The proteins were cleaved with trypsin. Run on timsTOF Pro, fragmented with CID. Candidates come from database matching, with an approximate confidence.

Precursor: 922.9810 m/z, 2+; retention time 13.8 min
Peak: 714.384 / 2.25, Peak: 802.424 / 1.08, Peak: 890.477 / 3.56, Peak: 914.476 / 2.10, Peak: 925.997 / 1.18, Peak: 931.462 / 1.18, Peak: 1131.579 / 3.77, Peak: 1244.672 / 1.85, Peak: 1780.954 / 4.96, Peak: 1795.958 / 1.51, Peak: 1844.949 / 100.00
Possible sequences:
1) NTKQEIAEIN[Deamidated]RMIQR	unlikely
2) NTKQEIAEINRMIQ[Deamidated]R	unlikely
These differ only in where the modification sits.
Neutral mass: 1843.947 Da
Labelled peaks for the leading candidate:
y9: 1131.579
y10: 1244.672
b6: 714.384
b8: 914.476